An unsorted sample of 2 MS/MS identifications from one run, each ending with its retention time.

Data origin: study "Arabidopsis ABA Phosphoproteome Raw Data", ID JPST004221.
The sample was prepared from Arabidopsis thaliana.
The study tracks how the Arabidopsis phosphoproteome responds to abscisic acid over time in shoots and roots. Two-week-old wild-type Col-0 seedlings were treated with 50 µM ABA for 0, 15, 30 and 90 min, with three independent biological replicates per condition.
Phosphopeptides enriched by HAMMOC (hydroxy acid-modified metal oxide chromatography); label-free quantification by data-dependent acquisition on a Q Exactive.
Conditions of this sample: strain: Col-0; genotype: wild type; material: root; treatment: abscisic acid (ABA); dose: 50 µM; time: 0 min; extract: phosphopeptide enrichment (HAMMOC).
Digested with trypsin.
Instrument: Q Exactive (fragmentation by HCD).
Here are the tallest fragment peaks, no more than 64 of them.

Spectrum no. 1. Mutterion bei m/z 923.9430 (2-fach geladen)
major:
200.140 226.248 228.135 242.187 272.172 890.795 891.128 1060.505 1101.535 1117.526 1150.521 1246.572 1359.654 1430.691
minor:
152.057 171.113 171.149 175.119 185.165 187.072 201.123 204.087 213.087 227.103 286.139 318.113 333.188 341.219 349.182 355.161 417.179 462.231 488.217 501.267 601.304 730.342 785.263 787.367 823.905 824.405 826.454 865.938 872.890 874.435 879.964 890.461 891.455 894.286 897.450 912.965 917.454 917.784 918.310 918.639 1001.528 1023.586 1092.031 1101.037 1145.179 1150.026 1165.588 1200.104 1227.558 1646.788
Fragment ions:
175.119: y1
333.188: y3
462.231: y4
1060.505: y9
1117.526: y10
1246.572: y11
1359.654: y12
1430.691: y13
187.072: b2
318.113: b3
417.179: b4
488.217: b5
601.304: b6
730.342: b7
787.367: b8
Match: DAMVALEGPSWEVETGR (confidence 0.90)
tR = 95.3 min

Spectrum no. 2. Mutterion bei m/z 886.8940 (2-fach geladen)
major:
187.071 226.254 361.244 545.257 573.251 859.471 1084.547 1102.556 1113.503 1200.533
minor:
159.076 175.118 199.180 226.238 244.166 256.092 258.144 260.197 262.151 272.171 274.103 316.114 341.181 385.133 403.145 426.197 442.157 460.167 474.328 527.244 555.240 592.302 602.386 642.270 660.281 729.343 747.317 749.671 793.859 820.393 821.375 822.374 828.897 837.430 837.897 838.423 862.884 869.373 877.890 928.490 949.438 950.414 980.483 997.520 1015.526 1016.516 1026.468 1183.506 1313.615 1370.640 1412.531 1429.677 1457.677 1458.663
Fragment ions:
260.197: y2
361.244: y3
474.328: y4
602.386: y5
859.471: y7
1026.468: y8
1113.503: y9
1200.533: y10
1313.615: y11
1370.640: y12
1457.677: y13
729.343: y13²⁺
793.859: y14²⁺
187.071: b2
316.114: b3
403.145: b4
460.167: b5
573.251: b6
660.281: b7
747.317: b8
1412.531: b13
928.490: y8-H3PO4
1015.526: y9-H3PO4
1102.556: y10-H3PO4
1183.506: y10-NH3
385.133: b4-H2O
442.157: b5-H2O
555.240: b6-H2O
642.270: b7-H2O
159.076: a2
545.257: a6
837.897: parent-H3PO4²⁺
877.890: parent-H2O²⁺
256.092: internal-ESG-H2O
258.144: internal-SGI
274.103: internal-ESG
Match: GEESGISSS(+79.97)PC(+57.02)QITLK (confidence 0.99)
tR = 64.6 min